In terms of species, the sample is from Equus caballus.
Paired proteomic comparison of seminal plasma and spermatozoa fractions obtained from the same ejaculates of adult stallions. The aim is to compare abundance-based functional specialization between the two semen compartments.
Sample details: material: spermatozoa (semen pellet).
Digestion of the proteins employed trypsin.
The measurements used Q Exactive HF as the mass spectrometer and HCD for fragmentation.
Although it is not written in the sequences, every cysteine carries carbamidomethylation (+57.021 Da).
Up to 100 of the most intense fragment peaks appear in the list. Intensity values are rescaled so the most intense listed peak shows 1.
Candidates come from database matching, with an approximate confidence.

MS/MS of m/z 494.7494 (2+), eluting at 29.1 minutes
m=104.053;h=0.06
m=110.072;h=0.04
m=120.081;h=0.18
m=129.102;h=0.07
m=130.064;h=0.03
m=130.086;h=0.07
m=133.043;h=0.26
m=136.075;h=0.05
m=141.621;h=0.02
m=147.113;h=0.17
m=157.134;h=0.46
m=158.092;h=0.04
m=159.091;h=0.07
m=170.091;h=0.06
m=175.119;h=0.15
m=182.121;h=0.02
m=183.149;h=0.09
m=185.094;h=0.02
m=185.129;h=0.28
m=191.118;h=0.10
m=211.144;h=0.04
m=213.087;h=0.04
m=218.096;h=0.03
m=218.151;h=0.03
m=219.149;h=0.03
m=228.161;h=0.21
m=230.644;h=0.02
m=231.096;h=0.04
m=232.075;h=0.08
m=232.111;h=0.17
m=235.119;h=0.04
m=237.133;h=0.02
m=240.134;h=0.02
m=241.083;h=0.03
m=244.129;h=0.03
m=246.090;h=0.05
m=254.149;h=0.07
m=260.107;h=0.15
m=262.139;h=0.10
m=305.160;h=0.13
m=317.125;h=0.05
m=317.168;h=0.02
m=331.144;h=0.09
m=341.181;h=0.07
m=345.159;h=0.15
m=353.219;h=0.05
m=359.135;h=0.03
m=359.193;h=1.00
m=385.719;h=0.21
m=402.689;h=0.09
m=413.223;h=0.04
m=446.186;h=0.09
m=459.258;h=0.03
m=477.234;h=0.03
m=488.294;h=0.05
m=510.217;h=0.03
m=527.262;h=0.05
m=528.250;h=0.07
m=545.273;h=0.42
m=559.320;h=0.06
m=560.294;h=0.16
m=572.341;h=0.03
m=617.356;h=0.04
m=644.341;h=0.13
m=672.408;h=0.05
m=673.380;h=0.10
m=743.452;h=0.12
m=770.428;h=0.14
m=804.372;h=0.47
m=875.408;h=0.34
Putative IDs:
- LACVWPDK	very strong, 99%
Mods: only the fixed ones
Chemical formula: C45H69N11O12S
Matched intensity: 64%
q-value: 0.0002
Neutral mass: 987.484 Da
Annotation: 129.102 -> y1-H2O | 130.086 -> y1-NH3 | 133.043 -> C(cam) immonium | 147.113 -> y1 | 157.134 -> a2 | 159.091 -> W immonium | 185.129 -> b2 | 213.087 -> int PD | 232.075 -> int AC | 232.111 -> int CV-CO | 244.129 -> y2-H2O | 260.107 -> int CV | 262.139 -> y2 | 317.168 -> a3 | 331.144 -> int ACV | 341.181 -> y3-H2O | 345.159 -> b3 | 359.193 -> y3 | 402.689 -> y6++ | 446.186 -> int CVW | 527.262 -> y4-H2O | 528.250 -> y4-NH3 | 545.273 -> y4 | 644.341 -> y5 | 804.372 -> y6 | 875.408 -> y7